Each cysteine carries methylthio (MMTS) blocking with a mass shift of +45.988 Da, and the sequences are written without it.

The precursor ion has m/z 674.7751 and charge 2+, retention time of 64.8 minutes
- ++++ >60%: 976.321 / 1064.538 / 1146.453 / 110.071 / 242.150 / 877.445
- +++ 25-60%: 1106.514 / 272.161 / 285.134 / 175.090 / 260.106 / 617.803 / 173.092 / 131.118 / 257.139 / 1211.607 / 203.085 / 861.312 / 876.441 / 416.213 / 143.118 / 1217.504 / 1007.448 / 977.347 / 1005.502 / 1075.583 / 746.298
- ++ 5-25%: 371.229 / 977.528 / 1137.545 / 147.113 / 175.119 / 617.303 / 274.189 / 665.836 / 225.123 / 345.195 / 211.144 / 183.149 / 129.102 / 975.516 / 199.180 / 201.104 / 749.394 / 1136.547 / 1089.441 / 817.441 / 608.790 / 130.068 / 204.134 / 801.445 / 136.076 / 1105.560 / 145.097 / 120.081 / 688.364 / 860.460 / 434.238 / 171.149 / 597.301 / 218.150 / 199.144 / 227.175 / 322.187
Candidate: MAGIDDCYTSAR (confidence 0.99)
Molecular formula: C53H85N15O20S3; Precursor error: +7.3 ppm; Bonds covered: 8 of 11; Measured neutral mass: 1347.536 Da; Residues whose order the peaks leave open: I4-D5, T9-A11
Peak identities: Imm-Y = 136.076, a2 = 175.090, y1 = 175.119, b2 = 203.085, internal AGI = 242.150, b3 = 260.106, y4 = 434.238, y5 = 597.301, y6 = 746.298, y7 = 861.312, y9 = 1089.441, y10 = 1146.453, y11 = 1217.504
Apparently also in the isolation window: TAVVVGTITDDVR, charge 2, m/z 673.37; its peaks: b2 = 173.092, b3 = 272.161, y2 = 274.189, b4 = 371.229, y8 = 876.441, y9 = 975.516

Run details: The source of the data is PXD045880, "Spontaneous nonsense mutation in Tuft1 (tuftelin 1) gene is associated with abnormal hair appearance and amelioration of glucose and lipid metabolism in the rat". Source species: Rattus norvegicus. Recorded for this sample: strain: BXH6 recombinant inbred; material: liver; genotype: wild type. Protease for the digest: trypsin. Which instrument and fragmentation? Orbitrap Exploris 480 and HCD.